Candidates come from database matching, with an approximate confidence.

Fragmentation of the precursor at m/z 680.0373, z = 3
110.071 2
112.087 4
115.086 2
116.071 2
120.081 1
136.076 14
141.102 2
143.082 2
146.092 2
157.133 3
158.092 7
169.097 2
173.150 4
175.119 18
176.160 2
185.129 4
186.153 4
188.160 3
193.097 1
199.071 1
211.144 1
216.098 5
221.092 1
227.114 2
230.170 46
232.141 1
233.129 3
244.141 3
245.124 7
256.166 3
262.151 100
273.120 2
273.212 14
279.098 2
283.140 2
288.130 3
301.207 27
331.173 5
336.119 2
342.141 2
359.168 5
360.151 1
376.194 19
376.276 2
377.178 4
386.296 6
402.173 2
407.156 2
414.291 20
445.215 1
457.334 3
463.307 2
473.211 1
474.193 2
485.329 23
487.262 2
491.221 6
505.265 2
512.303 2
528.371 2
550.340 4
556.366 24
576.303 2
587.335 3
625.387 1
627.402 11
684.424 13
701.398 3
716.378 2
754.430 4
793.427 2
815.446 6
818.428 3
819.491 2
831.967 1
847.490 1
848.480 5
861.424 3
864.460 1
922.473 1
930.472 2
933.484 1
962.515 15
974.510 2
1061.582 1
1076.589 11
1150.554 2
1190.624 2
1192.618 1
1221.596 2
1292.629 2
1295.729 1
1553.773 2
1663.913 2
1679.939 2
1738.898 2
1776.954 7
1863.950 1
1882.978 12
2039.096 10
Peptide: [TMT6plex]-ALAAAGYDVEK[TMT6plex]NN[Deamidated]SR (0.95)
Modified residues: a TMT 6/10/11-plex tag on the N-terminus, a TMT 6/10/11-plex tag on K11 and deamidation on N13
Formula: C82[13C]8H146N22[15N]2O29
Theoretical neutral mass: 2037.0897 Da
Precursor error: +0.2 ppm
Bonds covered: 14 of 14
Measured neutral mass: 2037.090 Da
Order taken from the database: none
Peak assignments:
| m/z | ion |
|---|---|
| 112.09 | imm. R-NH3 |
| 115.09 | int(AA-CO) |
| 136.08 | imm. Y |
| 143.08 | int(AA) |
| 157.13 | int(LA-CO) |
| 158.09 | y1-NH3+ |
| 175.12 | y1+ |
| 185.13 | int(LA) |
| 193.10 | int(GY-CO) |
| 221.09 | int(GY) |
| 230.17 | whole tag |
| 244.14 | y2-H2O+ |
| 245.12 | y2-NH3+ |
| 256.17 | int(LAA) |
| 262.15 | y2+ |
| 273.21 | a1+ |
| 279.10 | int(YD) |
| 301.21 | b1+ |
| 336.12 | int(GYD) |
| 359.17 | y3-H2O+ |
| 360.15 | y3-NH3+ |
| 377.18 | y3+ |
| 386.30 | a2+ |
| 407.16 | int(AGYD) |
| 414.29 | b2+ |
| 457.33 | a3+ |
| 473.21 | y4-H2O+ |
| 474.19 | y4-NH3+ |
| 485.33 | b3+ |
| 491.22 | y4+ |
| 528.37 | a4+ |
| 556.37 | b4+ |
| 587.34 | int(K[TMT6plex]NN[Deamidated]) |
| 627.40 | b5+ |
| 684.42 | b6+ |
| 701.40 | int(DVEK[TMT6plex]) |
| 716.38 | int(EK[TMT6plex]NN[Deamidated]) |
| 819.49 | a7+ |
| 847.49 | b7+ |
| 848.48 | y5+ |
| 962.52 | b8+ |
| 1061.58 | b9+ |
| 1076.59 | y7+ |
| 1190.62 | b10+ |
| 1553.77 | y12+ |
| 1776.95 | b13+ |

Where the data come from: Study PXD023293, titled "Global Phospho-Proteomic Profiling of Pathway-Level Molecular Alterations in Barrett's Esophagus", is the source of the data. In terms of species, the sample is from Homo sapiens. Conditions of this sample: material: esophageal biopsy; multiplexed: Barrett's esophagus, paired adjacent normal and non-Barrett's control biopsies. Enzyme used for proteolysis: trypsin. The instrument used was Q Exactive HF-X. Fragment m/z values are singly charged equivalents where a charge could be assigned, and as recorded otherwise.